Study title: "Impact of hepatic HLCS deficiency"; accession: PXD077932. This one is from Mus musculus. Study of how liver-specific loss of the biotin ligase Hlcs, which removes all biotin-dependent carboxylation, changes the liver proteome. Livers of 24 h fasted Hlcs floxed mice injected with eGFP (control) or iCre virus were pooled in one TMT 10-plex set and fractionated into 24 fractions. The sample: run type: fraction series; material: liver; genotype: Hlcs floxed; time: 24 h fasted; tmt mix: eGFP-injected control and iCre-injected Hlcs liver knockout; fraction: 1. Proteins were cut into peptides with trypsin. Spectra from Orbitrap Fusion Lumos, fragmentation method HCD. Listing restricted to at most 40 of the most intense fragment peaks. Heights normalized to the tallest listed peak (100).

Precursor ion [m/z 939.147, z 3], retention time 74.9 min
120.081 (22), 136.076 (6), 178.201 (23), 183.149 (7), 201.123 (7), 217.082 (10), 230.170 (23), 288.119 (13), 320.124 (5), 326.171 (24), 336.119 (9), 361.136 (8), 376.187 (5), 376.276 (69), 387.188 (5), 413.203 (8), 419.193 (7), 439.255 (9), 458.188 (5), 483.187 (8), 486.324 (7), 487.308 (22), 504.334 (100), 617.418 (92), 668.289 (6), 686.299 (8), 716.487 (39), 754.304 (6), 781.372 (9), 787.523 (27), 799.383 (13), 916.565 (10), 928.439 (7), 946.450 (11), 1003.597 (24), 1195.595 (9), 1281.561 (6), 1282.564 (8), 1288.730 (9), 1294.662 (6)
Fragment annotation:
376.276	y1 +K[TMT6plex]
504.334	y2 +Q
617.418	y3 +I
716.487	y4 +V
787.523	y5 +A
916.565	y6 +E
1003.597	y7 +S
1288.730	y10 +GDI
361.136	b4
458.188	b5 +P
686.299	b7 +ID
799.383	b8 +L
946.450	b9 +F
1281.561	b12 +YGD
486.324	y2-18
487.308	y2-17
668.289	b7-18
781.372	b8-18
928.439	b9-18
201.123	internal IS
217.082	internal SE
288.119	internal SEA
320.124	internal GDF
326.171	internal PID
336.119	internal YGD
376.187	internal DLF
387.188	internal SEAV
413.203	internal DSPI
419.193	internal GDFV
439.255	internal PIDL
483.187	internal FYGD
120.081	immonium F
136.076	immonium Y
230.170	whole tag
1282.564	b12 M+1
Call: ASDSPIDLFYGDFVGDISEAVIQK[TMT6plex] (confidence 0.99)
PTMs: a TMT 6/10/11-plex tag on K24 | Chemical formula: C125[13C]4H196N27[15N]O42 | Intensity explained: 93% | Cleavages seen: 14 of 23 | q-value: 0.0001 | Protein: Guanine deaminase (Gda, Q9R111) | Measured neutral mass: 2814.419 Da